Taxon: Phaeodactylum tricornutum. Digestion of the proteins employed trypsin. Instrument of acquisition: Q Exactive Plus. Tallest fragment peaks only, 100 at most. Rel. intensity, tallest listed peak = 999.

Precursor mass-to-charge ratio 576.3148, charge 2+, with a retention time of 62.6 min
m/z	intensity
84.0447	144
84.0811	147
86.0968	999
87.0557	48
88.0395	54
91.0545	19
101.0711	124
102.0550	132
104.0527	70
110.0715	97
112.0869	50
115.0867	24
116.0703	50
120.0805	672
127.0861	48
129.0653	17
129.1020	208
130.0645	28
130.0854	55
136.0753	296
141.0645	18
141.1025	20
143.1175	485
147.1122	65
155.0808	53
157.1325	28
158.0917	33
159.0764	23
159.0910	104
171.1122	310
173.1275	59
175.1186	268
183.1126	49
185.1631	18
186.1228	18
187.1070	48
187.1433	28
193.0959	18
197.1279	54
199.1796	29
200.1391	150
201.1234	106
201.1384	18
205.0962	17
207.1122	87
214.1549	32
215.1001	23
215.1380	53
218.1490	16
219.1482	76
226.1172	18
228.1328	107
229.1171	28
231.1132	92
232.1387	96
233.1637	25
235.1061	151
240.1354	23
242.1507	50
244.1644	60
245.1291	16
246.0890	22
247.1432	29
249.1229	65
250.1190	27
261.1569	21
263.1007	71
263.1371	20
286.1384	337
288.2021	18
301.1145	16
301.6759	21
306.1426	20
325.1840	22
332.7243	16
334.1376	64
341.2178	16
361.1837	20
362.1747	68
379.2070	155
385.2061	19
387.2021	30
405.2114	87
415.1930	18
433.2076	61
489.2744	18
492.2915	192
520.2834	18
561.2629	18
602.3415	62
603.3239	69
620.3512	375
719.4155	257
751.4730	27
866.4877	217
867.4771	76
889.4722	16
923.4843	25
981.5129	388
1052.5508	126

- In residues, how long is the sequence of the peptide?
  Residues: 10.

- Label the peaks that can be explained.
  175.1186 y1, 232.1387 y2, 379.2070 y3, 492.2915 y4, 620.3512 y5, 719.4155 y6, 866.4877 y7, 981.5129 y8, 1052.5508 y9, 171.1122 b2, 286.1384 b3, 433.2076 b4, 158.0917 y1-NH3, 603.3239 y5-NH3, 415.1930 b4-H2O, 143.1175 a2, 405.2114 a4, 200.1391 VQ-CO internal, 205.0962 FG internal, 214.1549 QI-CO internal, 219.1482 FV-CO internal, 228.1328 VQ internal, 233.1637 IF-CO internal, 235.1061 DF-CO internal, 242.1507 QI internal, 247.1432 FV internal, 261.1569 IF internal, 263.1007 DF internal, 334.1376 ADF internal, 341.2178 VQI internal, 84.0447 immonium Q-NH3, 86.0968 immonium L/I, 88.0395 immonium D, 101.0711 immonium Q, 112.0869 immonium R-NH3, 120.0805 immonium F

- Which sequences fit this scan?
  * VADFVQIFGR [0.99]

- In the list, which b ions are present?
  b2, b3 and b4.